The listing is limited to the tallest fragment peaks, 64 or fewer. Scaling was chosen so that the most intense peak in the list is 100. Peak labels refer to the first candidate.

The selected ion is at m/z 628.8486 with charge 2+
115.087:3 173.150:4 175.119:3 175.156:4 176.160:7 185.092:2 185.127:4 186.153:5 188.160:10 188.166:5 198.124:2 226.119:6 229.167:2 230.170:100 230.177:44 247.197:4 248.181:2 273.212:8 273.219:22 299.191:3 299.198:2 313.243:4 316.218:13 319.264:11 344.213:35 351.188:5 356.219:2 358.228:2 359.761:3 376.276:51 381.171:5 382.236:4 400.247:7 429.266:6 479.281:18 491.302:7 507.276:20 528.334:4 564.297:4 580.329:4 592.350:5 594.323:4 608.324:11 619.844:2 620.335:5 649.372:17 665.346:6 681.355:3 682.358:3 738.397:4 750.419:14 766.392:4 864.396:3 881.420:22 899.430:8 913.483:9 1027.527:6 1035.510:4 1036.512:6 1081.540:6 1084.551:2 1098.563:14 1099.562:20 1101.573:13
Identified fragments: y1 +K[TMT6plex] 376.276; y2 +D 491.302; y3 +T 592.350; y4 +G 649.372; y5 +T 750.419; y6 +Y 913.483; b1 +[TMT6plex]-N 344.213; b2 +Y 507.276; b3 +T 608.324; b4 +G 665.346; b5 +T 766.392; b6 +D 881.420; b6-NH3 864.396; a1 316.218; a2 479.281; a3 580.329; a5 738.397; precursor-H2O++ 619.844; precursor-NH3++ 620.335; whole tag 230.170
Peptide: [TMT6plex]-NYTGTDK[TMT6plex] - 99%
PTMs: a TMT 6/10/11-plex tag on the N-terminus and a TMT 6/10/11-plex tag on K7
Precursor mass error: +1.0 ppm
Bonds covered: 6 of 6
Source protein: Serine/threonine-protein phosphatase 4 regulatory subunit 2 (PPP4R2, Q9NY27)
Order not shown by the fragments: none

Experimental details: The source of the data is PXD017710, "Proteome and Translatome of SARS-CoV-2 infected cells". Source species: Homo sapiens. Recorded for this sample: run type: fraction series; material: cells; fraction: 3. Peptides were produced with trypsin as the protease. Recorded with HCD fragmentation (instrument: Q Exactive HF).